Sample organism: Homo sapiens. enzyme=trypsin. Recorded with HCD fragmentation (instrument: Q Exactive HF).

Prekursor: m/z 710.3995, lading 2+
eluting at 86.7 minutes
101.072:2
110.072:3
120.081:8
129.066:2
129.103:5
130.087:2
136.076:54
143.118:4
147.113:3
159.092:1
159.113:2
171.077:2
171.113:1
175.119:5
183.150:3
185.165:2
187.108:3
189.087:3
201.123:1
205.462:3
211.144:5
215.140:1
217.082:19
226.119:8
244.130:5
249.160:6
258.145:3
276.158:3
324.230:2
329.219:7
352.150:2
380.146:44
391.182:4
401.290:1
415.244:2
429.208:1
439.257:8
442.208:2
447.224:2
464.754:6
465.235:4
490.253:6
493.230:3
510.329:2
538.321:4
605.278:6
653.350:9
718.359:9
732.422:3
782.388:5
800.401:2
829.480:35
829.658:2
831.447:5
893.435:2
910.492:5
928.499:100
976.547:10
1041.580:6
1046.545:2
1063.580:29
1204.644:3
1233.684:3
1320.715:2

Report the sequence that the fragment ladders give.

The 2+ precursor ion, m/z 710.3995, has neutral mass 1418.784 Da.

Stepping through the y ions from the C-terminus, beginning from water plus a proton (19.018):
y1 175.119: +156.101 = R
y3 401.290: +226.171 = tentatively L/I + L/I
y(n) 732.422: +331.132 = a gap of unknown composition
y(n) 829.480: +97.058 = P
y(n) 976.547: +147.067 = F
y(n) 1063.580: +87.033 = S
y(n) 1233.684: +170.104 = a gap that could be A + V, or G + L/I
y(n) 1320.715: +87.031 = S
Intact peptide (MH+) less the final y ion: 99.08 = V

In the b series, reading runs from the N-terminus and begins at a proton (1.007):
b2 187.108: +186.101 = a gap that could be S + V
b3 244.130: +57.022 = G

The complement of y 1063.580 lies 113.09 from b 244.130: L/I

The steps fix VSGLSFP[331.132][226.171]R, where a mass stands for residues that they leave open. Any L could be I.

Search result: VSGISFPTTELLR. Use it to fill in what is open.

331.132: TTE, 331.138 by calculation
226.171: LL, 226.168 by calculation
Total: 1418.777 Da calculated, 1418.784 Da from the precursor.

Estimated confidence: near certain, 99%
Assigned peaks: y(7) (829.48); y(9) (1063.58); y(8) (976.55); b(3)-H2O (226.12); imm. F (120.08); b(3) (244.13); y(1) (175.12); int SGI (258.15); y(11) (1233.68); b(2) (187.11); y(6) (732.42); a(2) (159.11); int FPTT (447.22); y(7)++ (415.24); y(12) (1320.72); y(9)-NH3 (1046.55); y(3) (401.29)